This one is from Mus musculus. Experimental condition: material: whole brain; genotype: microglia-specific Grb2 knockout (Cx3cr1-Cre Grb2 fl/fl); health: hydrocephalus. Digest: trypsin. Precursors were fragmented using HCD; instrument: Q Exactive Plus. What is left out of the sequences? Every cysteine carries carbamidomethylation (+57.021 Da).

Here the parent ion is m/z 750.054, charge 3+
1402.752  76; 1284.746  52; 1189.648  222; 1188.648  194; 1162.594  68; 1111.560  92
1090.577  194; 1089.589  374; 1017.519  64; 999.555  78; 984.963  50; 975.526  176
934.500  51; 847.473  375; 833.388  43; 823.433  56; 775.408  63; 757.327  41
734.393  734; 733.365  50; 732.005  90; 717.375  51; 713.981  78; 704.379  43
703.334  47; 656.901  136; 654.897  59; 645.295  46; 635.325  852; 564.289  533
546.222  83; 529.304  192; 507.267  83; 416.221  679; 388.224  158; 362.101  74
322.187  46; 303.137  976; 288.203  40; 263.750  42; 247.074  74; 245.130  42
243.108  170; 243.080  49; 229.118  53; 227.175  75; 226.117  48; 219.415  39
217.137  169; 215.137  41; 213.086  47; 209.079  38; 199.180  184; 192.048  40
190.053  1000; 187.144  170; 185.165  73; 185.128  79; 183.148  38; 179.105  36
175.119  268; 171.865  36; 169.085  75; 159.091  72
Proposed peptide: [Acetyl]-M[Oxidation]LLLADMDVVNQLVAGGQFR - secure
Modified residues: acetylation on the N-terminus and oxidation on M1 | Elemental formula: C98H162N26O30S2 | Calculated monoisotopic mass: 2247.1392 Da | Share of listed intensity explained: 74% | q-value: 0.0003 | From protein: Synaptophysin (Syp, Q62277) | Residues: 1-20 | Species: Mus musculus
Interpreted peaks:
y1	175.119
y2	322.187
y4	507.267
y5	564.289
y6	635.325
y7	734.393
y8	847.473
y9	975.526
y10	1089.589
y11	1188.648
y13	1402.752
b1	190.053
b2	303.137
b3	416.221
b4	529.304
a3	388.224
int. LA	185.128
int. LL-CO	199.180
int. LL	227.175
int. NQ	243.108
int. DM	247.074
int. DMD	362.101
y11+i	1189.648